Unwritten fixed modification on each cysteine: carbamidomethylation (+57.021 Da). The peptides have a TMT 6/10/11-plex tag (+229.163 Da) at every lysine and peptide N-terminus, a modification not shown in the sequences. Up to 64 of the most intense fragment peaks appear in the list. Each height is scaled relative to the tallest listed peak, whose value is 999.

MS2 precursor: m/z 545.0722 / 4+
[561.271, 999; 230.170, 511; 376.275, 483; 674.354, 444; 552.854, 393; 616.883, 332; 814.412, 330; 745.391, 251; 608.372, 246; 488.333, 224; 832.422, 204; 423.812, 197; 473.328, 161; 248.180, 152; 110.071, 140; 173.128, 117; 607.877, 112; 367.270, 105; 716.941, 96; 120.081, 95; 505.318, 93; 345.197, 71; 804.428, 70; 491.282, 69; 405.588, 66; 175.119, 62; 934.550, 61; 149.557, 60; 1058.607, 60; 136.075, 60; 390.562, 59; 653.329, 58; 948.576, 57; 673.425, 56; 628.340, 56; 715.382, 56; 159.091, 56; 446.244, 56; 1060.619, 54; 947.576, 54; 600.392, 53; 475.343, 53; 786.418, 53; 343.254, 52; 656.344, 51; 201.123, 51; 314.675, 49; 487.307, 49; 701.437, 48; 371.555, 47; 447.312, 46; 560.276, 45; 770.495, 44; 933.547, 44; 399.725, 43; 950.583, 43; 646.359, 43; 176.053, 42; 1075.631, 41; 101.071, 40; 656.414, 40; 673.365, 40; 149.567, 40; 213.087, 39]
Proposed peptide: DTDIASLQEELKK
P(correct): 99%
Theoretical neutral mass: 2176.2559 Da
Mass error: +1.7 ppm
Bond coverage: 12 of 12
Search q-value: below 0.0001
Neutral mass: 2176.260 Da
Order not shown by the fragments: none
Fragment annotation: 561.271 b(3); 230.170 intact tag; 376.275 y(1); 674.354 b(4); 552.854 y(5)++; 616.883 y(6)++; 814.412 b(6)-H2O; 745.391 b(5); 608.372 y(6)-NH3++; 488.333 y(4)++; 832.422 b(6); 423.812 y(3)++; 173.128 internal SL-CO; 607.877 y(6)-H2O++; 367.270 y(2)++; 716.941 y(8)++; 345.197 b(1); 804.428 a(6); 673.425 y(7)++; 446.244 b(2); 600.392 internal ELK; 656.344 b(4)-H2O; 201.123 internal SL; 646.359 a(4); 101.071 immonium Q

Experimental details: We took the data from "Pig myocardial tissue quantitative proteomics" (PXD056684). Source organism: Sus scrofa domesticus. Experimental condition: strain: Large White; material: myocardial tissue. Enzyme: trypsin. The mass spectrometer used was Orbitrap Fusion, with HCD as the fragmentation method.